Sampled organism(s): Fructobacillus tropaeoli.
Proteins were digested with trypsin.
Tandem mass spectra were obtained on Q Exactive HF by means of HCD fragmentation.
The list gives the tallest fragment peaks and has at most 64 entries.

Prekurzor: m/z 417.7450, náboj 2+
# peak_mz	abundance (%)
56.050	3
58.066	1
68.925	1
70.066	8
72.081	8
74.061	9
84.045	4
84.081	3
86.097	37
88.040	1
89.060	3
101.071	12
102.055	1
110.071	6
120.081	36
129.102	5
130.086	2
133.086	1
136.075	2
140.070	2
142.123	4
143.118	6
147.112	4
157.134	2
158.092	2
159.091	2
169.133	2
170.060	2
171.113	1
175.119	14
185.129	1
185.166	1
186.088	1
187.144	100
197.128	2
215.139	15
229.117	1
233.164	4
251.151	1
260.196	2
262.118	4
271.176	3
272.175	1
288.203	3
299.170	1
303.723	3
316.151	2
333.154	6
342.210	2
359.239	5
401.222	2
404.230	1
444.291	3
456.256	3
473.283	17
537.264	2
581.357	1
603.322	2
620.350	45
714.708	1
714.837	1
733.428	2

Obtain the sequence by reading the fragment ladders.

The precursor at m/z 417.7450, charge 2+, has a neutral mass of 833.475 Da.

y series, read from the C-terminus, beginning at water plus a proton (19.018):
y1 175.119: +156.101 = R
y2 288.203: +113.084 = L/I
y3 359.239: +71.036 = A
y4 473.283: +114.044 = N
y5 620.350: +147.067 = F
y6 733.428: +113.078 = L/I
Step from the last y ion to MH+: 101.05 = T

It matches TLFNAIR, which is 833.476 Da by calculation. The masses do not tell L from I, so that choice is not read from the ladders.

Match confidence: confident
Identified fragments: 175.119 is y1 | 288.203 is y2 | 359.239 is y3 | 473.283 is y4 | 620.350 is y5 | 733.428 is y6 | 215.139 is b2 | 158.092 is y1-NH3 | 271.176 is y2-NH3 | 342.210 is y3-NH3 | 456.256 is y4-NH3 | 603.322 is y5-NH3 | 197.128 is b2-H2O | 74.061 is a1 | 187.144 is a2 | 157.134 is int. AI-CO | 185.129 is int. AI | 186.088 is int. NA | 262.118 is int. FN | 299.170 is int. NAI | 333.154 is int. FNA | 86.097 is imm L/I | 120.081 is imm F